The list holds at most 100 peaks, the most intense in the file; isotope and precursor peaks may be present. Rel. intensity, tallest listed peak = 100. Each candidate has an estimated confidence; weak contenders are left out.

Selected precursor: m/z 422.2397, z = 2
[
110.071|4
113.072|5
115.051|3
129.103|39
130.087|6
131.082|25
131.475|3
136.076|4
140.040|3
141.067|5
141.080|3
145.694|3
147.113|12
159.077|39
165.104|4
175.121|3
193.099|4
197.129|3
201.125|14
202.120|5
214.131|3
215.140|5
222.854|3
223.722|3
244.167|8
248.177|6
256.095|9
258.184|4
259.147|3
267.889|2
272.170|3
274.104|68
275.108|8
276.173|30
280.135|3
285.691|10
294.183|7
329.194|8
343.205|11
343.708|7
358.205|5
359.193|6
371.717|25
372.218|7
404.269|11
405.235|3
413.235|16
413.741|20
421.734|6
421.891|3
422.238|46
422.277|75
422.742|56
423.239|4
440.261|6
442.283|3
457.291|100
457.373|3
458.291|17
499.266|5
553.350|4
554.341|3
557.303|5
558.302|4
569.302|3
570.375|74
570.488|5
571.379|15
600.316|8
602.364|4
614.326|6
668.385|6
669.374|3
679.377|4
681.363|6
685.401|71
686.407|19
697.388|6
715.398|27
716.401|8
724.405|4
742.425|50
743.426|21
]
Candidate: TGDIGRPK - 99%
Explained intensity: 63%
Bond coverage: 6 of 7
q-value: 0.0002
Precursor neutral mass: 842.465 Da
Order not shown by the fragments: G5-R6
Fragment assignments: y4 at 457.291 | y5 at 570.375 | y6 at 685.401 | b3 at 274.104 | y7 at 742.425 | p++ at 422.238 | b2 at 159.077 | y1-H2O at 129.103 | a2 at 131.082 | y7++ at 371.717 | y7 isotope at 743.426 | y6 isotope at 686.407 | y4 isotope at 458.291 | p-H2O++ at 413.235 | y5 isotope at 571.379 | y1 at 147.113 | y6++ at 343.205 | y5++ at 285.691 | b3-H2O at 256.095 | b6 at 600.316 | y2 at 244.167 | b3 isotope at 275.108 | y6++ isotope at 343.708 | y7++ isotope at 372.218 | y1-NH3 at 130.087 | y4-NH3 at 440.261 | b2-H2O at 141.067 | y5-NH3 at 553.350 | GR internal at 214.131

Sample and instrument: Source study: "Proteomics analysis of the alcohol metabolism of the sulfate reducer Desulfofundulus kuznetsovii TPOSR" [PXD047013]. Sample from Desulfofundulus sp. TPOSR. The digestion used trypsin. These are HCD spectra acquired on Orbitrap Exploris 480.